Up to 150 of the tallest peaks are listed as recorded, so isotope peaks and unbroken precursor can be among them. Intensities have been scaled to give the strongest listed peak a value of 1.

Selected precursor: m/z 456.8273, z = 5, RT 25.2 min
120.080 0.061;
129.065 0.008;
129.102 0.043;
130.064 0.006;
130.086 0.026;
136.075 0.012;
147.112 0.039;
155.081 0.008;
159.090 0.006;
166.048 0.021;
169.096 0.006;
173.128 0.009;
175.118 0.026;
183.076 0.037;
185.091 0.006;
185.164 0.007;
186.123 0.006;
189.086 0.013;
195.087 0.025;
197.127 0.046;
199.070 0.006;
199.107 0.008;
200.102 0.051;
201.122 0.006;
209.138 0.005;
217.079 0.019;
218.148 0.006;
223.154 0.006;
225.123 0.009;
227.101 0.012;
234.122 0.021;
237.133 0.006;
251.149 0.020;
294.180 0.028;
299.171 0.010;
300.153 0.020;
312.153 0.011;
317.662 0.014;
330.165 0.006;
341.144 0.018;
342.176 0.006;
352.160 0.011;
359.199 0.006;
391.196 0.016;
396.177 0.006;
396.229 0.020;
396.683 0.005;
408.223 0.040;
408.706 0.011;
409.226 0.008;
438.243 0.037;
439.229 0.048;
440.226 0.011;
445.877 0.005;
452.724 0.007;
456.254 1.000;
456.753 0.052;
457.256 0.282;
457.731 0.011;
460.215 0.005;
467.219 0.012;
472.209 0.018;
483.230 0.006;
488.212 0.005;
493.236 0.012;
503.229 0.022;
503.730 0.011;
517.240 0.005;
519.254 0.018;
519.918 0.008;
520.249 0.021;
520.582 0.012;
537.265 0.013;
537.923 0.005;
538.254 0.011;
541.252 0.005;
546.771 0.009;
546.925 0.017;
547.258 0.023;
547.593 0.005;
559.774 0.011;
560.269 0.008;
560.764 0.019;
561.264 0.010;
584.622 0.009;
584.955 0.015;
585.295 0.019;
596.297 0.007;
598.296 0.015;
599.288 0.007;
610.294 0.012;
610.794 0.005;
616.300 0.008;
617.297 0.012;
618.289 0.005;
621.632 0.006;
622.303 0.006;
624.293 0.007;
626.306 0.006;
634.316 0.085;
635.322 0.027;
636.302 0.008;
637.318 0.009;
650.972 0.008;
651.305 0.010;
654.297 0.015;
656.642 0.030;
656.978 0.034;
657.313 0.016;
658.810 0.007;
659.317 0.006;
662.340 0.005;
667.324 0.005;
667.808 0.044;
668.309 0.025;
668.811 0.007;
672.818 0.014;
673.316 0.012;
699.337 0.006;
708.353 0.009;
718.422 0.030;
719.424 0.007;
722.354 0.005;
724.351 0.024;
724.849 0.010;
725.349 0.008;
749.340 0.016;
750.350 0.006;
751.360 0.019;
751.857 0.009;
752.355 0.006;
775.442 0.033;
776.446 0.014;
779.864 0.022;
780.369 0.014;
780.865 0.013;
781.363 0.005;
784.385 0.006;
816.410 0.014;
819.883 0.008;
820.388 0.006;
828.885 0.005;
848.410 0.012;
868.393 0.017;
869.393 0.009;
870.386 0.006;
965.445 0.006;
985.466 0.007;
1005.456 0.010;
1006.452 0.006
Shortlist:
  AQLSELHC(cam)DKLHVDPENFK, probability 99%
Formula: C99H154N28O32S | Theoretical neutral mass: 2279.1005 Da | Mass error: -0.2 ppm | Neutral mass: 2279.100 Da | Stretches of unproven order: A1-Q2, S4-E5, C8-L11
What each peak is: 120.080: imm F, 129.102: y1-H2O, 130.086: y1-NH3, 147.112: y1, 183.076: b2-NH3, 200.102: b2, 294.180: y2, 312.153: VDP internal, 317.662: y5 2+, 330.165: LSE internal, 341.144: PEN internal, 352.160: HVD internal, 391.196: y3-NH3, 408.223: y3, 409.226: y3 13C, 467.219: SELH internal, 488.212: PENF internal, 493.236: y8 2+, 517.240: C(cam)DKL internal, 519.254: y4-H2O, 537.265: y4, 546.925: y13 3+, 547.258: y13 3+ 13C, 547.593: y13 3+ 13C2, 584.622: y14 3+, 584.955: y14 3+ 13C, 585.295: y14 3+ 13C2, 616.300: y5-H2O, 617.297: y5-NH3, 634.316: y5, 635.322: y5 13C, 656.642: y16 3+, 656.978: y16 3+ 13C, 657.313: y16 3+ 13C2, 662.340: y11-H2O 2+, 749.340: y6, 750.350: y6 13C, 751.360: y12 2+, 751.857: y12 2+ 13C, 752.355: y12 2+ 13C2, 819.883: y13 2+, 820.388: y13 2+ 13C, 848.410: y7, 985.466: y8

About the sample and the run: The sample was prepared from Homo sapiens. The protein sample was treated with trypsin for digestion. Run on Q Exactive HF, fragmented with HCD.